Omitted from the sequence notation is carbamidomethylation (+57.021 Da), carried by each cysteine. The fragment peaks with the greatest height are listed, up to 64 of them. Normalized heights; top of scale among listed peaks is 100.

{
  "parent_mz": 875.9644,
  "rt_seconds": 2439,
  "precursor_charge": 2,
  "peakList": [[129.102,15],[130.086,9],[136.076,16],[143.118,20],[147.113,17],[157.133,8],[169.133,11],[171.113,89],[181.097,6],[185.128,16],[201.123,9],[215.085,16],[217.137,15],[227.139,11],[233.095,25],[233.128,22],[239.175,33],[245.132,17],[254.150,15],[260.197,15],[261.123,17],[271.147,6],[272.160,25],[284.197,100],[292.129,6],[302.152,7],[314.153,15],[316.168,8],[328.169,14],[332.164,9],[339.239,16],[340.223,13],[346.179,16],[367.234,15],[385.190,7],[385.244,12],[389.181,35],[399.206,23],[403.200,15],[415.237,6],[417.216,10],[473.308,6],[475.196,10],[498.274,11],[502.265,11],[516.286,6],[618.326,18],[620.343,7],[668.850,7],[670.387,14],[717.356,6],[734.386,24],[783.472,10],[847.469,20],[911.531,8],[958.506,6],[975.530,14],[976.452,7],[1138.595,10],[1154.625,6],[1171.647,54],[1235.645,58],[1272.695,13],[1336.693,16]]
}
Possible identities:
1. VALMTPYQINM[+15.9949]NVIK (high, 99%)
Modified residues: oxidation on M11 | Molecular formula: C78H131N19O22S2 | Mass error: -0.9 ppm | Share of listed intensity explained: 76% | Taxon: Aliivibrio salmonicida
Peak identities: 129.102 y1-H2O | 130.086 y1-NH3 | 136.076 immonium Y | 143.118 a2 | 147.113 y1 | 157.133 internal AL-CO | 171.113 b2 | 185.128 internal AL | 215.085 internal MT-H2O | 217.137 internal LM-CO | 233.095 internal MT | 233.128 internal PY-CO | 245.132 internal LM | 260.197 y2 | 261.123 internal PY | 284.197 b3 | 292.129 internal YQ | 316.168 internal ALM | 328.169 internal LMT-H2O | 346.179 internal LMT | 389.181 internal PYQ | 415.237 b4 | 417.216 internal ALMT | 473.308 y4 | 475.196 internal NM[+15.9949]NV | 498.274 b5-H2O | 502.265 internal PYQI | 516.286 b5 | 618.326 y10²⁺ | 620.343 y5 | 668.850 y11²⁺ | 670.387 y6-CH4SO | 717.356 y6-NH3 | 734.386 y6 | 783.472 y7-CH4SO | 847.469 y7 | 911.531 y8-CH4SO | 958.506 y8-NH3 | 975.530 y8 | 1138.595 y9 | 1171.647 y10-CH4SO | 1235.645 y10 | 1272.695 y11-CH4SO | 1336.693 y11

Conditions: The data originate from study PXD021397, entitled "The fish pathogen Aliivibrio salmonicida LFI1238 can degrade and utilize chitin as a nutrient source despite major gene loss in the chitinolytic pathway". Biological source: Aliivibrio salmonicida LFI1238. For digestion, trypsin was used. Data were collected with HCD fragmentation on Q Exactive.